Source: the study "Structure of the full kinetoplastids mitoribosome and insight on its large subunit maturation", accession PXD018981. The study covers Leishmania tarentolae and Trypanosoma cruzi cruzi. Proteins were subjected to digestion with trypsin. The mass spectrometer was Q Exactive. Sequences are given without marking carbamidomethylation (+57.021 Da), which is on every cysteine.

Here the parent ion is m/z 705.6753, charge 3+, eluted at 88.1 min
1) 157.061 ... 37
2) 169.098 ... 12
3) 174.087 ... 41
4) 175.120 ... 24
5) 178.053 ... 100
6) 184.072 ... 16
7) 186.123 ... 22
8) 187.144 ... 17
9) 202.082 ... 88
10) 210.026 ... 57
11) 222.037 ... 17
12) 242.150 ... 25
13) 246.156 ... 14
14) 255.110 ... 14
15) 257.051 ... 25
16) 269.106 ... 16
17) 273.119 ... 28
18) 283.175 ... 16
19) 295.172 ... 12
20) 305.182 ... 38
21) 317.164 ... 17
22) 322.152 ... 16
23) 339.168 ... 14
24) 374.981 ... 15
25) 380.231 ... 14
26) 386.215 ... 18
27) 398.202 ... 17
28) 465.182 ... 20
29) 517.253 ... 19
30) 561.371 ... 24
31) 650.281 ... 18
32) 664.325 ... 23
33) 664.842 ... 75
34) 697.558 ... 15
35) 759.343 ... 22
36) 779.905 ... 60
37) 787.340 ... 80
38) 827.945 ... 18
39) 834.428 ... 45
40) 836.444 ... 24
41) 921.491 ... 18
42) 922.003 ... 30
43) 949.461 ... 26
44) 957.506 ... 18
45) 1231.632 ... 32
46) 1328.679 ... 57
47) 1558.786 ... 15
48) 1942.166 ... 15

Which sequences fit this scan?
KGMMAMHPPGKDGIFMPNR
Probability correct: 0.99

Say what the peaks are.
[(175.120, "y1"), (386.215, "y3"), (517.253, "y4"), (664.325, "y5"), (834.428, "y7"), (949.461, "y8"), (1231.632, "y11"), (1328.679, "y12"), (664.842, "y12++"), (186.123, "b2"), (317.164, "b3"), (650.281, "b6"), (787.340, "b7"), (169.098, "b2-NH3"), (759.343, "a7"), (283.175, "internal-PGK"), (380.231, "internal-PPGK"), (398.202, "internal-PGKD")]